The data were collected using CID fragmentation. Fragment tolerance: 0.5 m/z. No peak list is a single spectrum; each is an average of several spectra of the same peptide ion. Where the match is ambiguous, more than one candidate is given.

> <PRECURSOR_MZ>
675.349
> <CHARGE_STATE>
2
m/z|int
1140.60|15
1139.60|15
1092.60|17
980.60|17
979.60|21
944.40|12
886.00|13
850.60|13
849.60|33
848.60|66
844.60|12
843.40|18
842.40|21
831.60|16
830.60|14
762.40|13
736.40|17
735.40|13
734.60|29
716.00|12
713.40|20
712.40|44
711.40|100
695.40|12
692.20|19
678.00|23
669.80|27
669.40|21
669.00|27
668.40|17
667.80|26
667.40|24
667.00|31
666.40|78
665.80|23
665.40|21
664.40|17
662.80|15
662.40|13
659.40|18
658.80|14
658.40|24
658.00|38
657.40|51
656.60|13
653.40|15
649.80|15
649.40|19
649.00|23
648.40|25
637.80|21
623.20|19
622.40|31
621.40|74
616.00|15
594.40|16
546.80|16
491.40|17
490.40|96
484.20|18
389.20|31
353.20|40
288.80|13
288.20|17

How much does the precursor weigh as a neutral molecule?
Applying (m/z − 1.00728) × 2 yields 1348.683 Da.

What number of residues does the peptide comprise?
11 residues in total.

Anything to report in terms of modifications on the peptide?
None to report.

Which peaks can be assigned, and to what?
288.20 y(2), 389.20 y(3), 490.40 y(4), 621.40 y(5), 734.60 y(6), 848.60 y(7), 979.60 y(8), 1092.60 y(9), 353.20 b(3)-H2O, 711.40 b(6)-H2O, 842.40 b(7)-H2O, 666.40 parent-H2O^2+, 491.40 y(4) isotope, 622.40 y(5) isotope, 712.40 b(6)-H2O isotope, 735.40 y(6) isotope, 849.60 y(7) isotope

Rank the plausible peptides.
- EQLMNLMTTLR: almost certain, 99%

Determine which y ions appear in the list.
y2, y3, y4, y5, y6, y7, y8 and y9.